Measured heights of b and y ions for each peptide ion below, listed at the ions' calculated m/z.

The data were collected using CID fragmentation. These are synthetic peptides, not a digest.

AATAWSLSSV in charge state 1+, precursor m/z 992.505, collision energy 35
492.266 81 y5
501.246 290 b5
588.278 274 b6
678.346 387 y6
701.362 951 b7
749.383 97 y7
788.394 822 b8
850.430 193 y8
875.426 999 b9
921.468 32 y9

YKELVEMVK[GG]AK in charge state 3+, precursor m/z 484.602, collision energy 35
147.113 20 y1
218.150 150 y2
230.648 40 y3²⁺
280.182 90 y4²⁺
292.166 60 b2
317.184 80 b5²⁺
345.702 220 y5²⁺
381.705 230 b6²⁺
410.223 90 y6²⁺
421.208 20 b3
447.225 280 b7²⁺
460.288 999 y3
496.760 90 b8²⁺
516.299 20 y8²⁺
534.292 70 b4
559.356 579 y4
580.821 50 y9²⁺
617.829 330 b9²⁺
633.361 280 b5
644.868 50 y10²⁺
653.347 170 b10²⁺
690.397 370 y5
762.403 250 b6
819.439 110 y6
893.444 170 b7
992.512 30 b8

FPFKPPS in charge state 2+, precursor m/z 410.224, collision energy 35
245.128 140 b2
288.163 30 y5²⁺
300.155 100 y3
336.689 999 y6²⁺
357.702 50 b6²⁺
392.197 110 b3
428.250 50 y4
520.292 10 b4
575.319 320 y5
672.372 100 y6

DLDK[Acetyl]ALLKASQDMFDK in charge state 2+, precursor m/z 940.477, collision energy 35
262.140 10 y2
344.145 40 b3
409.208 260 y3
470.279 160 b8²⁺
471.205 40 y8²⁺
505.798 40 b9²⁺
514.251 110 b4
535.253 10 y9²⁺
540.249 679 y4
549.314 40 b10²⁺
585.288 480 b5
591.795 20 y10²⁺
613.343 20 b11²⁺
648.337 30 y11²⁺
655.276 220 y5
670.856 100 b12²⁺
683.855 70 y12²⁺
698.372 559 b6
736.377 80 b13²⁺
768.908 619 y13²⁺
783.334 210 y6
809.911 140 b14²⁺
811.456 589 b7
826.422 460 y14²⁺
867.424 150 b15²⁺
870.366 709 y7
882.964 669 y15²⁺
1010.588 440 b9
1069.498 999 y9
1097.620 160 b10
1182.582 769 y10
1225.679 140 b11
1295.666 519 y11
1340.706 639 b12
1366.703 270 y12
1471.746 70 b13
1536.809 10 y13
1618.815 80 b14
1733.841 260 b15

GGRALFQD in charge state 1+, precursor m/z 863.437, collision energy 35
271.151 60 b3
342.188 30 b4
409.172 40 y3
455.272 60 b5
522.256 30 y4
593.293 20 y5
602.341 200 b6
730.399 999 b7
749.394 170 y6
806.416 30 y7